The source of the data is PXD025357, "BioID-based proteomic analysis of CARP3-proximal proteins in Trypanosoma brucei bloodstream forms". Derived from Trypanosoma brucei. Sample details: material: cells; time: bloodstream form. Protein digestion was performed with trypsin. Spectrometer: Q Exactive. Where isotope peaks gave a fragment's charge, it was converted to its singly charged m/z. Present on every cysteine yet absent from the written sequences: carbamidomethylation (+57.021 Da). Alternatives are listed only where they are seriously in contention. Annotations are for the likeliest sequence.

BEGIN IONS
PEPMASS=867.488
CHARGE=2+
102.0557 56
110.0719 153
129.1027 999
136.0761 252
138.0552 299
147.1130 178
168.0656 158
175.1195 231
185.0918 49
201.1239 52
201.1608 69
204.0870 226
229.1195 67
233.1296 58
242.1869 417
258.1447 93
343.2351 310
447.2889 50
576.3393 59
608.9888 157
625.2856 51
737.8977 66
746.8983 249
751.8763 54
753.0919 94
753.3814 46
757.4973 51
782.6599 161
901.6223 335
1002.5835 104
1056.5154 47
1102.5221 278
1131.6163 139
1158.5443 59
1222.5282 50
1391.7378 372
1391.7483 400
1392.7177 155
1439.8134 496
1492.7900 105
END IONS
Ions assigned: 102.06 is imm. E; 129.10 is y1-H2O; 136.08 is imm. Y; 147.11 is y1; 242.19 is b2; 343.24 is b3; 447.29 is y4; 576.34 is y5; 737.90 is y13-H2O++; 746.90 is y13++; 1002.58 is y9; 1131.62 is y10; 1391.74 is y12; 1492.79 is y13
Proposed sequence: LKTPYEAELIETAKK
Conf.: 99%
Mods: none; Matched intensity: 46%; Bonds covered: 7 of 14; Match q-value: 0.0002; Order taken from the database: L1-K2, P4-Y5, A7-I10, T12-K14